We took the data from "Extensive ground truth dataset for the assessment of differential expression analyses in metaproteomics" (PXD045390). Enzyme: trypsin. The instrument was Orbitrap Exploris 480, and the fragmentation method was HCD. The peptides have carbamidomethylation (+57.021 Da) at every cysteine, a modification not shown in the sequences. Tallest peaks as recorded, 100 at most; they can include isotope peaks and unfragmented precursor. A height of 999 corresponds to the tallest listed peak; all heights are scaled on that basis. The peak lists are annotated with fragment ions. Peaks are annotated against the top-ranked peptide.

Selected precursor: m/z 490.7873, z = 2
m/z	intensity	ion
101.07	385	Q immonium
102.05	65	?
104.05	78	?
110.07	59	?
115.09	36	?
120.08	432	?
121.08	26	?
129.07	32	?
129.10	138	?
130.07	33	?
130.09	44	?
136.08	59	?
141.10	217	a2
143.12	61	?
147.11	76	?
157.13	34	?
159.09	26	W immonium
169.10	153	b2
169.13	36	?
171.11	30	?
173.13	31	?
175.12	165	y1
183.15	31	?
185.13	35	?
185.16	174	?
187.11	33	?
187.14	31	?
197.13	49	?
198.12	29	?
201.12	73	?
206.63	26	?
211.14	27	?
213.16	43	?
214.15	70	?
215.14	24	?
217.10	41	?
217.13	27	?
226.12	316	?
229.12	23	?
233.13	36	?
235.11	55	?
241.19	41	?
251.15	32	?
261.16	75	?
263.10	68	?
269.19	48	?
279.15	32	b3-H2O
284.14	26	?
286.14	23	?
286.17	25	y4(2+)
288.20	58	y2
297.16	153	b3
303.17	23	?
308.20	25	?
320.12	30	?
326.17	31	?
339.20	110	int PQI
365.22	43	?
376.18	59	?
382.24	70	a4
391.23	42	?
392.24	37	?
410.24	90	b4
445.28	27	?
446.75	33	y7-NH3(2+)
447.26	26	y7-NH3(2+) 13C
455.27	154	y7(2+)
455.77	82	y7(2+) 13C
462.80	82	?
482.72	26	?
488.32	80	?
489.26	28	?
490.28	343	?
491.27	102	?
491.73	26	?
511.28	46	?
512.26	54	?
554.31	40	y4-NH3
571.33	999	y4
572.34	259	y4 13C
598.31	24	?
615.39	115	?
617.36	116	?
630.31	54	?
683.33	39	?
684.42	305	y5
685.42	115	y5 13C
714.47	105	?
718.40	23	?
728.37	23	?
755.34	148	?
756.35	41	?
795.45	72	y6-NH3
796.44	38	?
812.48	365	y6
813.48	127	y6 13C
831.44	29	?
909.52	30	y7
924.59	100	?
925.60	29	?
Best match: APQIPWLR (confidence 0.99)
Modified residues: none
Elemental formula: C47H73N13O10
Error: -0.3 ppm
Share of listed intensity explained: 46%